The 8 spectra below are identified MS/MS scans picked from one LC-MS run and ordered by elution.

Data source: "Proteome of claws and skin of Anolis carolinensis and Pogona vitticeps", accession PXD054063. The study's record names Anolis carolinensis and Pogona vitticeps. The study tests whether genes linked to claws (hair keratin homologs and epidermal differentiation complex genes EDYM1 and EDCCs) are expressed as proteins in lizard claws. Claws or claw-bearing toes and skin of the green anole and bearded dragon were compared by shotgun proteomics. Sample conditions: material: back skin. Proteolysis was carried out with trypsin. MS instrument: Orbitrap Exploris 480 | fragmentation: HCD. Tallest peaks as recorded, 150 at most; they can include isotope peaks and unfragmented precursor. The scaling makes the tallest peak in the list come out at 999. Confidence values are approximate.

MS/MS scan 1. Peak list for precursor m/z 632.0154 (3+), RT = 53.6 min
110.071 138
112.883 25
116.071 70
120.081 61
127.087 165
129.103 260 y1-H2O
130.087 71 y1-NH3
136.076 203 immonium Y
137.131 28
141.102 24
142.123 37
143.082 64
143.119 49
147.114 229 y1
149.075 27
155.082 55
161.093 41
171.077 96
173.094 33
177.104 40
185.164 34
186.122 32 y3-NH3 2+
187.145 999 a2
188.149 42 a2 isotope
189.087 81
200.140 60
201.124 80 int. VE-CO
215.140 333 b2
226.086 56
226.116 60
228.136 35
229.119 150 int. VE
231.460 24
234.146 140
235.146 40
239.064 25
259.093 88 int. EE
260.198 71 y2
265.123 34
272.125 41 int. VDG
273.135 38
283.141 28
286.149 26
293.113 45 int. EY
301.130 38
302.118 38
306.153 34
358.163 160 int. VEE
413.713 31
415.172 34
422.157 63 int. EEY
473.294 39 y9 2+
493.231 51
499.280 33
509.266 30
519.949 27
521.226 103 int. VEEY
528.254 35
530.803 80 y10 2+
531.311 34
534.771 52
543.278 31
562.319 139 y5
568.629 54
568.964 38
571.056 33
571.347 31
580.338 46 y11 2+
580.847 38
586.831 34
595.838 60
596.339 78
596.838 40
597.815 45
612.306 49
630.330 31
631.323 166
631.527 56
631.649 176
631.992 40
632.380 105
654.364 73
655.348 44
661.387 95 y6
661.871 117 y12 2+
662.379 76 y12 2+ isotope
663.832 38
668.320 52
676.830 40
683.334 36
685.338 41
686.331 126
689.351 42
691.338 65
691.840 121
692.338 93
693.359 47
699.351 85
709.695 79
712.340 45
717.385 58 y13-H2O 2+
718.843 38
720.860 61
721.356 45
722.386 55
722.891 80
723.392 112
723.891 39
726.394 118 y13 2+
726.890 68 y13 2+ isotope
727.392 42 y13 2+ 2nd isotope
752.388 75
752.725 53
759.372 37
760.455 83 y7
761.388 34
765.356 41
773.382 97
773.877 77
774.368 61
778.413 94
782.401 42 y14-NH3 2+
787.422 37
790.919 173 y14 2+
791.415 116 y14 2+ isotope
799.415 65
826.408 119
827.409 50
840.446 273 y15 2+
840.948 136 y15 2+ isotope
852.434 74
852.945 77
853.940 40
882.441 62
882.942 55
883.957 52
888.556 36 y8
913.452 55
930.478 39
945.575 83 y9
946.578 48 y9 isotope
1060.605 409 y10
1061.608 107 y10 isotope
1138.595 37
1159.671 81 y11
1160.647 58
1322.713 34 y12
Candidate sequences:
#1 TIVEEYVDGKVVSSQIK (99%)
Mass error: +7.8 ppm

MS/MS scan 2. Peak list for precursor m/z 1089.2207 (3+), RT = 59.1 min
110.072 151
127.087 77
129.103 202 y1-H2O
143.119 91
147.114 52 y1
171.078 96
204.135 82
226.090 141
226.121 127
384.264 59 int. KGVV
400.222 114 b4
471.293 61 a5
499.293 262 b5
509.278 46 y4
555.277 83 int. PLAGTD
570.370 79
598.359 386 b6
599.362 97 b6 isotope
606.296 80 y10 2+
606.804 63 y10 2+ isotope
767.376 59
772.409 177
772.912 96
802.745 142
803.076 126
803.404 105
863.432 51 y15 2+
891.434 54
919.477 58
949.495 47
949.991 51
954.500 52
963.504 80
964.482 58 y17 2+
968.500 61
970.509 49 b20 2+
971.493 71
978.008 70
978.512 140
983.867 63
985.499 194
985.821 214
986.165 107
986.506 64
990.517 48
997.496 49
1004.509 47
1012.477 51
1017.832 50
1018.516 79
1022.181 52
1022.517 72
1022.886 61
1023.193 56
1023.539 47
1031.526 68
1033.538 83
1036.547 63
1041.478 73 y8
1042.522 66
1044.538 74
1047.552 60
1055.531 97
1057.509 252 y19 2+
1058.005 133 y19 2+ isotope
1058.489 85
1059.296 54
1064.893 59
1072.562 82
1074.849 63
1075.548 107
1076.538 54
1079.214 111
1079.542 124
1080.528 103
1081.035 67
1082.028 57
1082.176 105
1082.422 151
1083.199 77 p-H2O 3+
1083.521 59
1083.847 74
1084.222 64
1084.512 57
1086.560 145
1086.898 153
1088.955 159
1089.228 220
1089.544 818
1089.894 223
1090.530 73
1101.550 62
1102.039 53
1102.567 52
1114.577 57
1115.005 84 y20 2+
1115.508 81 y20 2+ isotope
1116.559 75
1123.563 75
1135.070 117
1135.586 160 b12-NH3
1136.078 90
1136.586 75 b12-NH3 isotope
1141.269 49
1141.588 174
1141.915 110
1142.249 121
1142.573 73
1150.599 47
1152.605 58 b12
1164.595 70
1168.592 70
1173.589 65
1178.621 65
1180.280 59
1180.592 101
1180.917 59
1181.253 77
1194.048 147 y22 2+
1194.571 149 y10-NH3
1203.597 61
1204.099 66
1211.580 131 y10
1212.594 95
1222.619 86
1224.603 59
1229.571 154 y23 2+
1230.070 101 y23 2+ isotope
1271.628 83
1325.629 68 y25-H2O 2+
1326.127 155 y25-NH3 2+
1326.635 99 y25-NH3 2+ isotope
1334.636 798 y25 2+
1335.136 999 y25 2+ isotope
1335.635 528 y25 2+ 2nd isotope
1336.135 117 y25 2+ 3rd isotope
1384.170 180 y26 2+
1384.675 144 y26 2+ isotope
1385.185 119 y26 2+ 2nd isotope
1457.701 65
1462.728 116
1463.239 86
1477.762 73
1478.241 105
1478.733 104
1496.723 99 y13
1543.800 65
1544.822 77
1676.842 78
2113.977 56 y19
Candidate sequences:
#1 VDKGVVPLAGTDGETTTQGLDGLSERC(+57.02)AQYK (90%)
Mass error: +14.4 ppm

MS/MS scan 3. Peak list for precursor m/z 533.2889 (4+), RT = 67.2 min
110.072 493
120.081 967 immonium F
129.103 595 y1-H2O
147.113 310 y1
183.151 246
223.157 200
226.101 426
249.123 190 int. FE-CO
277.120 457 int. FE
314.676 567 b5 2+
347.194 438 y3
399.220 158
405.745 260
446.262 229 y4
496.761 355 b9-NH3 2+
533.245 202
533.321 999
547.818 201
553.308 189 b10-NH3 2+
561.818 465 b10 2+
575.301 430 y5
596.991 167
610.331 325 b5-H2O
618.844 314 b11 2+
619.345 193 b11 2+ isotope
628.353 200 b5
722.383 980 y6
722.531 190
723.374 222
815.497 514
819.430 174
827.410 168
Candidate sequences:
#1 LRKDDPIGNLNTAFEVAEK (90%)
Mass error: +6.9 ppm

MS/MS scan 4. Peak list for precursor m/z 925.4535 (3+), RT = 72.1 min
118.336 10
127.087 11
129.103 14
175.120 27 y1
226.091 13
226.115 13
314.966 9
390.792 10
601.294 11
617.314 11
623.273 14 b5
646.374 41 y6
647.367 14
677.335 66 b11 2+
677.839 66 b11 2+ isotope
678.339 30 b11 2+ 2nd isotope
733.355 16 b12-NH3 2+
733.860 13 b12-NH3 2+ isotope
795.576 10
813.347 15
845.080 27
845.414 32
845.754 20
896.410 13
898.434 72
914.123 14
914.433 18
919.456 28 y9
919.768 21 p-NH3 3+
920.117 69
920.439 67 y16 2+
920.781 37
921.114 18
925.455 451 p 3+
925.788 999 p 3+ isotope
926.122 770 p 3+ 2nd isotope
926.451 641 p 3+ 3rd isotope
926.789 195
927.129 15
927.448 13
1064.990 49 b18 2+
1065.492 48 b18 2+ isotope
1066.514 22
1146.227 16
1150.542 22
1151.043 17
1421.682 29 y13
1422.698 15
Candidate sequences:
#1 IENHEGVRRFDEIMEASDGIMVAR (90%)
Mass error: +4.0 ppm

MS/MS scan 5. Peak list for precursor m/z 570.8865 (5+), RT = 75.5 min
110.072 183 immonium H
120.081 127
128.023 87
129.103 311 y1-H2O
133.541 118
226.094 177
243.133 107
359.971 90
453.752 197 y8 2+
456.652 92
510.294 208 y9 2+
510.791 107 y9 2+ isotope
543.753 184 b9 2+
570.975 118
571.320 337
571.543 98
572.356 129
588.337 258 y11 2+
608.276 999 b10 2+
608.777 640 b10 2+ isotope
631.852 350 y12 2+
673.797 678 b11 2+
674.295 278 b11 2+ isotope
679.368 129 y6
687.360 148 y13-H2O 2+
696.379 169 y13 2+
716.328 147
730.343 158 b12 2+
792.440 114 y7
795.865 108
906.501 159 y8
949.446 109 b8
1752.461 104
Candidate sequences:
#1 TREGNDLYHEMIESGVINLKDTTSK (90%)
Mass error: +3.4 ppm

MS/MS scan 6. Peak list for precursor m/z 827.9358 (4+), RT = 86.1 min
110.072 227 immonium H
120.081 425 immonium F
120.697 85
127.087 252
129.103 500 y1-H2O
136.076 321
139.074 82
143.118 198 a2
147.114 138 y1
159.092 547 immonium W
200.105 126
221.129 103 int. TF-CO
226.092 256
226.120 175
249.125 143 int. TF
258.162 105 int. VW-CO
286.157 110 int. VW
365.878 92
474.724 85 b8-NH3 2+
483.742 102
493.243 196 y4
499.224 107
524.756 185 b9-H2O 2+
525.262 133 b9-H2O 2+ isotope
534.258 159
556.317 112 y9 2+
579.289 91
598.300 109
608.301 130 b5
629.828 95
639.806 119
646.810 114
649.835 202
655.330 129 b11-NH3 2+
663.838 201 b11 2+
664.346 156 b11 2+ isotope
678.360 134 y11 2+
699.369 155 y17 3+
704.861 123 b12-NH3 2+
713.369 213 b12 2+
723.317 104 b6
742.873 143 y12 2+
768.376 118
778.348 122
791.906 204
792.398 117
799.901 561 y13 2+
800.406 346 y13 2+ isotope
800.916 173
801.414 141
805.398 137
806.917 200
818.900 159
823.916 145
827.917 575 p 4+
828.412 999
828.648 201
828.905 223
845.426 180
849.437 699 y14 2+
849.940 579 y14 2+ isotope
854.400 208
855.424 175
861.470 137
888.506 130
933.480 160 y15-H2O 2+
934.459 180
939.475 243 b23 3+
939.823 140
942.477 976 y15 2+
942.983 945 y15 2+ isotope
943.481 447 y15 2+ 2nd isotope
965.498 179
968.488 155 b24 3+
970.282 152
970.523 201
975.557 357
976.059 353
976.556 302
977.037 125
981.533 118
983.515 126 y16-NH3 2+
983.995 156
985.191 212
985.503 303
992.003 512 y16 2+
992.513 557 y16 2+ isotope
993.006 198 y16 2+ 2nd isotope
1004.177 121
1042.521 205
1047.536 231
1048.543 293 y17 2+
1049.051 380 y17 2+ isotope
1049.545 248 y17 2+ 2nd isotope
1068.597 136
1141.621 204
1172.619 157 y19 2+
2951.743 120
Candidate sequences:
#1 GIWHNDNKTFLVWVNEEDHLRVISMQK (90%)
Mass error: +17.5 ppm

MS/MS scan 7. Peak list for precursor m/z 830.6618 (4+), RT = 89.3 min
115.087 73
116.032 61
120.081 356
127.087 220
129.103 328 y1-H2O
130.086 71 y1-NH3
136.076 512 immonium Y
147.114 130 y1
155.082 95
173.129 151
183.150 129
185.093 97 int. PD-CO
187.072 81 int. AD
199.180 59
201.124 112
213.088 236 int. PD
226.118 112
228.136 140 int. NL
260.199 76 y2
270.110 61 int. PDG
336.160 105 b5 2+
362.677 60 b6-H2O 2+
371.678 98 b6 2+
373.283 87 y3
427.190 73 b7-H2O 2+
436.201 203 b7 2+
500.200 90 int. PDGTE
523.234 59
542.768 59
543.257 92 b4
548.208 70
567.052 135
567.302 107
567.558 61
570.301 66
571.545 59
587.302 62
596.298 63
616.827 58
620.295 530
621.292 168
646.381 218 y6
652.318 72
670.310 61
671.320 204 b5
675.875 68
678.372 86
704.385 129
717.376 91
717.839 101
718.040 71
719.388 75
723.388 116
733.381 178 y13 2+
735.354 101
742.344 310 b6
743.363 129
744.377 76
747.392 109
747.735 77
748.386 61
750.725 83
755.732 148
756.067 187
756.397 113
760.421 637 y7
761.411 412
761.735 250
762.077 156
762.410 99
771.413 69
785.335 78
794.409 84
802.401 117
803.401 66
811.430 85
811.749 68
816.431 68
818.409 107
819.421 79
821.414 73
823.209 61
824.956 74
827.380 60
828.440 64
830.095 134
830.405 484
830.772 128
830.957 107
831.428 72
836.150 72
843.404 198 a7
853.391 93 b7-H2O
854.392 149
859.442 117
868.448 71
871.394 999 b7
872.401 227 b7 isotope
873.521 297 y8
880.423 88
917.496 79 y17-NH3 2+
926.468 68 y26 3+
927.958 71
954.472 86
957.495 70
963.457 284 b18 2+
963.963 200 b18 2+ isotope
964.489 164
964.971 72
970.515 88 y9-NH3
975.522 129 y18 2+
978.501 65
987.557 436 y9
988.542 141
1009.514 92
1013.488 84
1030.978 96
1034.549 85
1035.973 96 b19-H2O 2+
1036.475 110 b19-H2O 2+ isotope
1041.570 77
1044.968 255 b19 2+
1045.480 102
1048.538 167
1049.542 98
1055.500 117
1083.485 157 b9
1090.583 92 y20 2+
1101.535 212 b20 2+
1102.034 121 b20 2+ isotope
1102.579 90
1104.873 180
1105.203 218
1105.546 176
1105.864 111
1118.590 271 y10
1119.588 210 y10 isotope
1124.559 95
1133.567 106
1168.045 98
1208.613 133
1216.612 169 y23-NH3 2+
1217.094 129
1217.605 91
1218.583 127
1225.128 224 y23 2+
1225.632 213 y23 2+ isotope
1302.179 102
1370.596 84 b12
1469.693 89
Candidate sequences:
#1 QREEQAEPDGTEVADKAAYLMNLNSADLLK (99%)
Mass error: +4.3 ppm

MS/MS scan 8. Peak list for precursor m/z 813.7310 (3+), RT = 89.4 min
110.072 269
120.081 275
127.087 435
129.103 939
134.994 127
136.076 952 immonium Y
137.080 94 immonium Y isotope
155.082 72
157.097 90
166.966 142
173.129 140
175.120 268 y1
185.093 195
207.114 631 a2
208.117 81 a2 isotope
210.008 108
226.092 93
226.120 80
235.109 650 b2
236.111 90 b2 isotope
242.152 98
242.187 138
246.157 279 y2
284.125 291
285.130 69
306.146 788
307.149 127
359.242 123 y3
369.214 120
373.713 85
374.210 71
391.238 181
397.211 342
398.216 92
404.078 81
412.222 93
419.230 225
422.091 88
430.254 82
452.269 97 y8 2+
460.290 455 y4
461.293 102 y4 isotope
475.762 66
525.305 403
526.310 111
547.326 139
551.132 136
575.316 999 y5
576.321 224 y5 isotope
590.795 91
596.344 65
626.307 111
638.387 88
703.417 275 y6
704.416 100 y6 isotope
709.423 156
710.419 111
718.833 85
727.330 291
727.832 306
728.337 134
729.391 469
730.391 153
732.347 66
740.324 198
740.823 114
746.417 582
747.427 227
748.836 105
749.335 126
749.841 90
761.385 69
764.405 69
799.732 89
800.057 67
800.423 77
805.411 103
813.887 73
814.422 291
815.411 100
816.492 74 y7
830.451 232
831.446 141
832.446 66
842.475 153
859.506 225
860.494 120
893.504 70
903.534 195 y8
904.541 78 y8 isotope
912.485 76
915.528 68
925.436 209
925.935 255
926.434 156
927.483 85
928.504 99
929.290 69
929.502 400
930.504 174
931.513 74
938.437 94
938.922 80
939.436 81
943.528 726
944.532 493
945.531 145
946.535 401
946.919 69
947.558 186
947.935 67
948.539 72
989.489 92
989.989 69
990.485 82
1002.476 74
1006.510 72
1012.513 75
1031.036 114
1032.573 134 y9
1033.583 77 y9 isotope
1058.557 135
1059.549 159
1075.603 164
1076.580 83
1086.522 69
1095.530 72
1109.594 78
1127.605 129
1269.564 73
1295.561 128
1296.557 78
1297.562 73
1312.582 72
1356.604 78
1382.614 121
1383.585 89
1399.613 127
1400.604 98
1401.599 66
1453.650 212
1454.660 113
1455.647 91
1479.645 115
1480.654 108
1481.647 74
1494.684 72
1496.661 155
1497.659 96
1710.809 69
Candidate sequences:
#1 YADLTEDQLPTC(+57.02)ESLKDTIAR (99%)
Mass error: +3.1 ppm